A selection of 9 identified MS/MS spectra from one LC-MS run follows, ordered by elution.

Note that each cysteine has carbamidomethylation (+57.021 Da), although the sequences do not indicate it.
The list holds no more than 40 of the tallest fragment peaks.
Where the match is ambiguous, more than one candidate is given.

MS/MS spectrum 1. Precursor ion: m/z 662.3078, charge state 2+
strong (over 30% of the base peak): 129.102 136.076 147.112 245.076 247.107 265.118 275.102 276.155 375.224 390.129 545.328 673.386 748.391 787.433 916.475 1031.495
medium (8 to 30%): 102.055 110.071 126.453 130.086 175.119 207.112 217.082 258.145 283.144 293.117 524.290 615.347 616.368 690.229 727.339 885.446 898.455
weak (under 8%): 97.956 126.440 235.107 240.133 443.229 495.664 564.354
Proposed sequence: EYDENGAGIVEK
Match confidence: 0.99
Alternative assignments: none
Marked peaks: 102.055: a1 | 129.102: y1-H2O | 130.086: y1-NH3 | 136.076: imm Y | 147.112: y1 | 217.082: internal DE-CO | 245.076: internal DE | 258.145: y2-H2O | 265.118: a2 | 275.102: b2-H2O | 276.155: y2 | 293.117: b2 | 375.224: y3 | 390.129: b3-H2O | 545.328: y5 | 616.368: y6 | 673.386: y7 | 690.229: b6-H2O | 787.433: y8 | 898.455: y9-H2O | 916.475: y9 | 1031.495: y10

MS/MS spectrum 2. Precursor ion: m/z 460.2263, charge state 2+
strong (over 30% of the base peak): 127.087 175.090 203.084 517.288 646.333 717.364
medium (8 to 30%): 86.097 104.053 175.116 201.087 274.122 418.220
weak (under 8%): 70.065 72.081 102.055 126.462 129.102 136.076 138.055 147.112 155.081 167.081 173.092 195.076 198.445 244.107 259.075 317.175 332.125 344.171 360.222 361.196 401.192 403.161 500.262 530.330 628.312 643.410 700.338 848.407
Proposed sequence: AMAEVGWR
Match confidence: 0.99
Alternative assignments: none
Marked peaks: 72.081: imm V | 102.055: imm E | 104.053: imm M | 173.092: internal AE-CO | 175.090: a2 | 175.116: y1 | 201.087: internal AE | 203.084: b2 | 244.107: internal GW | 274.122: b3 | 332.125: internal MAE | 344.171: y2-NH3 | 361.196: y2 | 401.192: y3-NH3 | 403.161: b4 | 418.220: y3 | 500.262: y4-NH3 | 517.288: y4 | 628.312: y5-H2O | 646.333: y5 | 700.338: y6-NH3 | 717.364: y6 | 848.407: y7

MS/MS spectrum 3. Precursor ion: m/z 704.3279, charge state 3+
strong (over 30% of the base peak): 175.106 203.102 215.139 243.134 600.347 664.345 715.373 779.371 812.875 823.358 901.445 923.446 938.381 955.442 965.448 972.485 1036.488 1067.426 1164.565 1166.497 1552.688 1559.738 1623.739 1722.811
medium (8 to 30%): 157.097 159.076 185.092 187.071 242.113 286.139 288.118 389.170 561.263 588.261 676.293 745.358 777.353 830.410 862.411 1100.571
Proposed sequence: TTGEVASDADKAWDSAALM[+15.9949]R
Match confidence: 0.90
Alternative assignments: none
Marked peaks: 175.106: a2 | 185.092: b2-H2O | 203.102: b2 | 242.113: b3-H2O | 286.139: internal GEV | 288.118: internal TGE | 389.170: b4 | 600.347: y6-CH4SO | 664.345: y6 | 715.373: y7-CH4SO | 779.371: y7 | 965.448: y8 | 972.485: y9-CH4SO | 1036.488: y9 | 1559.738: y15-CH4SO | 1623.739: y15 | 1722.811: y16
Likely interfering peptide: LEVEDFDAEGER (2+), giving 243.134: b2 | 561.263: y5 | 676.293: y6 | 823.358: y7 | 938.381: y8 | 1067.426: y9 | 1166.497: y10

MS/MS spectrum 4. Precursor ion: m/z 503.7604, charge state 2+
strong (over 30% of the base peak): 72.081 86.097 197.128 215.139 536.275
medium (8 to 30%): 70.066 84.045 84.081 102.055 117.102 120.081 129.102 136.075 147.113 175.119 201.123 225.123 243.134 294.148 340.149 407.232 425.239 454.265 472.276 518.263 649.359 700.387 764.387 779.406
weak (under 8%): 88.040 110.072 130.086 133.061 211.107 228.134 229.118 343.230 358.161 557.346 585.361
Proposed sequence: ELDIELM[+15.9949]K
Match confidence: 0.99
Alternative assignments: none
Marked peaks: 84.045: imm E-H2O | 84.081: imm K-NH3 | 86.097: imm L/I | 88.040: imm D | 102.055: a1 | 129.102: y1-H2O | 130.086: y1-NH3 | 147.113: y1 | 201.123: internal LD-CO | 215.139: a2 | 225.123: b2-H2O | 229.118: internal LD | 243.134: b2 | 294.148: y2 | 340.149: b3-H2O | 358.161: b3 | 407.232: y3 | 472.276: y4-CH4SO | 518.263: y4-H2O | 536.275: y4 | 585.361: y5-CH4SO | 649.359: y5 | 700.387: y6-CH4SO | 764.387: y6

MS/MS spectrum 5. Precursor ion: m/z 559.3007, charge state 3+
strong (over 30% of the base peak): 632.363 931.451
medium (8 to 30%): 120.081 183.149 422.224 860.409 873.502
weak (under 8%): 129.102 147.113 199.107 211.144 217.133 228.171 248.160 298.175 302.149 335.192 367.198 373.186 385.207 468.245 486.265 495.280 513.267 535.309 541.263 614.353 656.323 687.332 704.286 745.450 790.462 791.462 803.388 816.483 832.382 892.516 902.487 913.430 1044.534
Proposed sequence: VKDTDPFGAIPISSTK
Match confidence: 0.99
Alternative assignments: none
Marked peaks: 120.081: imm F | 129.102: y1-H2O | 147.113: y1 | 211.144: b2-NH3 | 228.171: b2 | 248.160: y2 | 298.175: internal PIS | 302.149: internal PFG | 335.192: y3 | 373.186: internal PFGA | 385.207: internal PISS | 422.224: y4 | 535.309: y5 | 541.263: b5-H2O | 614.353: y6-H2O | 632.363: y6 | 656.323: b6 | 745.450: y7 | 803.388: b7 | 816.483: y8 | 860.409: b8 | 873.502: y9 | 931.451: b9 | 1044.534: b10

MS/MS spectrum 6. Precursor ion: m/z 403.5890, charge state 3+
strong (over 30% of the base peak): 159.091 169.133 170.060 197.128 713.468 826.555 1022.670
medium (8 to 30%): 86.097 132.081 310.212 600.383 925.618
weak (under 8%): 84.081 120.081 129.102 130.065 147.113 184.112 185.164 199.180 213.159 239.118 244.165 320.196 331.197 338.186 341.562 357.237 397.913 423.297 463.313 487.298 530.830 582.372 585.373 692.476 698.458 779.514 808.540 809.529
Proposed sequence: WPVIILRSPK
Match confidence: 0.99
Alternative assignments: none
Marked peaks: 84.081: imm K-NH3 | 86.097: imm L/I | 129.102: y1-H2O | 147.113: y1 | 159.091: imm W | 169.133: internal PV-CO | 185.164: internal VI-CO | 197.128: internal PV | 213.159: internal VI | 244.165: y2 | 310.212: internal PVI | 331.197: y3 | 341.562: y9 3+ | 357.237: y6 2+ | 397.913: parent-NH3 3+ | 423.297: internal PVII | 463.313: y8 2+ | 487.298: y4 | 582.372: y5-H2O | 600.383: y5 | 692.476: internal PVIILR | 713.468: y6 | 808.540: y7-H2O | 809.529: y7-NH3 | 826.555: y7 | 925.618: y8 | 1022.670: y9

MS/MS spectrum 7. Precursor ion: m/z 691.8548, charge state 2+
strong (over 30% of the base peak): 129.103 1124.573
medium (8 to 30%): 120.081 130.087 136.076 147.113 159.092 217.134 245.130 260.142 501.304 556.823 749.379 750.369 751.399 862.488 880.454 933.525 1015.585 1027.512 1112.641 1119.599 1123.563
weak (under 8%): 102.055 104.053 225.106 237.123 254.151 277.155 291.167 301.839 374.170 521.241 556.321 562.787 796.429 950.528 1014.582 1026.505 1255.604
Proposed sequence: KMPFEFLDVEK
Match confidence: 0.90
Alternative assignments: none
Marked peaks: 102.055: imm E | 104.053: imm M | 120.081: imm F | 129.103: y1-H2O | 130.087: y1-NH3 | 147.113: y1 | 260.142: b2 | 1026.505: y8 | 1123.563: y9

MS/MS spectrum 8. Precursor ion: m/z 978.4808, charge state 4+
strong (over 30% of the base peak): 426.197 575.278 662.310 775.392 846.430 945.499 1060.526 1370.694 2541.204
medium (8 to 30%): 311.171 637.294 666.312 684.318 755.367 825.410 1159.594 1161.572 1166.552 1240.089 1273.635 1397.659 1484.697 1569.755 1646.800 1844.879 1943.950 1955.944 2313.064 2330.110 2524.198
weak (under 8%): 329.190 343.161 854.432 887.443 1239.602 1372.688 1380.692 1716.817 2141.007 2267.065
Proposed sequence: GLEGPETPFEAGREVFQVQSGNPNPNVDVAISPSSER
Match confidence: 0.90
Alternative assignments: none
Marked peaks: 311.171: internal PNV | 426.197: internal PNVD | 575.278: y5 | 637.294: internal PNPNVD | 662.310: y6 | 666.312: b7-H2O | 684.318: b7 | 775.392: y7 | 846.430: y8 | 945.499: y9 | 1060.526: y10 | 1159.594: y11 | 1273.635: y12 | 1370.694: y13 | 1569.755: b15 | 1716.817: b16 | 1844.879: b17 | 1943.950: b18 | 1955.944: parent 2+ | 2313.064: b22-NH3 | 2330.110: b22 | 2541.204: b24

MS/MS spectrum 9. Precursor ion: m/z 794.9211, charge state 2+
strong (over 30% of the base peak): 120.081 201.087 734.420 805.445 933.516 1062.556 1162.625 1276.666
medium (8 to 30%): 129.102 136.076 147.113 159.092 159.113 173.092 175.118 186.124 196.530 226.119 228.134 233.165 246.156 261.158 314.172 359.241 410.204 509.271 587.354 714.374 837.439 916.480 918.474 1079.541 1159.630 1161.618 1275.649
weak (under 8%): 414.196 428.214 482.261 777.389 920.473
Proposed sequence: EAINVEQAFEVIAR
Match confidence: 0.99
Alternative assignments: none
Marked peaks: 120.081: imm F | 173.092: a2 | 175.118: y1 | 201.087: b2 | 228.134: internal IN | 246.156: y2 | 314.172: b3 | 359.241: y3 | 410.204: b4-H2O | 428.214: b4 | 509.271: b5-H2O | 587.354: y5 | 734.420: y6 | 805.445: y7 | 916.480: y8-NH3 | 933.516: y8 | 1062.556: y9 | 1161.618: y10 | 1275.649: y11

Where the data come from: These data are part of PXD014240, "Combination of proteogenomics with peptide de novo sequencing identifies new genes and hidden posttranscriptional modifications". The sample was prepared from Sordaria macrospora. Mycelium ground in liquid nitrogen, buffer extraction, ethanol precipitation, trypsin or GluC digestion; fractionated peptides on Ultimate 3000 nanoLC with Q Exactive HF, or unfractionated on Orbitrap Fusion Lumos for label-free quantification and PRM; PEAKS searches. Sample conditions: strain: R19027 (wild type); genotype: wild type; genome: PRJNA391581; material: mycelium; time: 7 days; medium: BMM liquid medium; method: trypsin digestion, pH 8. The sample was digested using trypsin.